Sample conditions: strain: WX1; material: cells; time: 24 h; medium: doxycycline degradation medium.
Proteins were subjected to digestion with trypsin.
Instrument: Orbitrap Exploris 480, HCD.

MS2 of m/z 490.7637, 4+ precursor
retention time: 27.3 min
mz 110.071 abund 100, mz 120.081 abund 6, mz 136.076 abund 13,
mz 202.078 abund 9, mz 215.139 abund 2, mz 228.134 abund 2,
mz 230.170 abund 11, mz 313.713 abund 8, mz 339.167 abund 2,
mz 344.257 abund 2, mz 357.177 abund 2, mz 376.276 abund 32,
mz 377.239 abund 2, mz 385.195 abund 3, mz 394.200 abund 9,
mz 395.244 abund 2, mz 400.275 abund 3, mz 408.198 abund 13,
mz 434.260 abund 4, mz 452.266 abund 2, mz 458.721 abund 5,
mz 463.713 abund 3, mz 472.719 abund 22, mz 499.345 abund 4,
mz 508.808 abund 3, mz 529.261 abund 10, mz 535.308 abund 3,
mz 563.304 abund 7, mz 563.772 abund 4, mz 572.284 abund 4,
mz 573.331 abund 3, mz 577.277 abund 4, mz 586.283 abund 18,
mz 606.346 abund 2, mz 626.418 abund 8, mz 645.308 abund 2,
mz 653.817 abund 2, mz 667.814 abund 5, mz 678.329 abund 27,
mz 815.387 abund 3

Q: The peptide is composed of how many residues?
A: It contains 12 residues.

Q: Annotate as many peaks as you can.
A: 376.276 is y1; 626.418 is y3; 313.713 is y3++; 395.244 is y4++; 452.266 is y5++; 508.808 is y6++; 573.331 is y7++; 377.239 is b1; 434.260 is b2; 563.304 is b3; 678.329 is b4; 815.387 is b5; 408.198 is b5++; 472.719 is b6++; 529.261 is b7++; 586.283 is b8++; 667.814 is b9++; 463.713 is b6-H2O++; 577.277 is b8-H2O++; 535.308 is a3; 228.134 is internal-LN; 339.167 is internal-ELN-H2O; 357.177 is internal-ELN; 110.071 is immonium H; 120.081 is immonium F; 136.076 is immonium Y; 230.170 is cleaved tag

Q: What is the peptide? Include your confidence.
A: {"(+229.16)-FGEDHELNYHLK(+229.16)": "99%"}